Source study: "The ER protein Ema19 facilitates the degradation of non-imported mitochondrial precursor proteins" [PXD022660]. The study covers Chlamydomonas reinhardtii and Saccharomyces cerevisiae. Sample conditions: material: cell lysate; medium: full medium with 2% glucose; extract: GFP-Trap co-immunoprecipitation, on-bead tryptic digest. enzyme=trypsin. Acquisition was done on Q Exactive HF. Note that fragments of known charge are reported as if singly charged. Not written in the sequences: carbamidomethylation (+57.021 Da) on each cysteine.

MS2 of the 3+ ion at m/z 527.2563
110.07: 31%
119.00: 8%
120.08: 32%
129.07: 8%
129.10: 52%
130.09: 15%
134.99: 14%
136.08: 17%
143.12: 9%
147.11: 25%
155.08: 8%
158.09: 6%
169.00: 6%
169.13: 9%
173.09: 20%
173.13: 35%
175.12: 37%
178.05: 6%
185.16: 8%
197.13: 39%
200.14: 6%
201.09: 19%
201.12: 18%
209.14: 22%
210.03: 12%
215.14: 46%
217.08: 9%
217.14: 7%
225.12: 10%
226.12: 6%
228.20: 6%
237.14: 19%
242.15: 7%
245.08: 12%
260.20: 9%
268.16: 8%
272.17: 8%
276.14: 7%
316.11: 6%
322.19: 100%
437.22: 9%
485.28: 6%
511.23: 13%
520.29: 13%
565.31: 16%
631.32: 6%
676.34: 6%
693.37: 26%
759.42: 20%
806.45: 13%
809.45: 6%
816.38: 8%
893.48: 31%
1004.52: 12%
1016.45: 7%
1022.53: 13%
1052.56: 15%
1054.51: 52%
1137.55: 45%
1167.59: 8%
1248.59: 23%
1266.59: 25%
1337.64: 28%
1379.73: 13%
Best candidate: ELAEDESLQKDFR
Match confidence: 0.99
Chemical formula: C67H106N18O26 | Monoisotopic mass: 1578.7526 Da | Mass error: -3.5 ppm | Share of listed intensity explained: 53% | Source protein: U3 small nucleolar ribonucleoprotein protein IMP4 (IMP4, P53941) | Order not shown by the fragments: E1-L2
Marked peaks: {"120.08": "imm F", "158.09": "y1-17", "173.09": "internal AE-28", "173.13": "internal SL-28", "175.12": "y1", "201.09": "internal AE", "201.12": "internal SL", "215.14": "a2", "217.08": "internal ES", "225.12": "b2-18", "242.15": "internal LQ", "245.08": "internal ED", "316.11": "internal AED", "322.19": "y2", "437.22": "y3", "565.31": "y4", "676.34": "y5-17", "693.37": "y5", "806.45": "y6", "893.48": "y7", "1004.52": "y8-18", "1022.53": "y8", "1137.55": "y9", "1248.59": "y10-18", "1266.59": "y10", "1337.64": "y11"}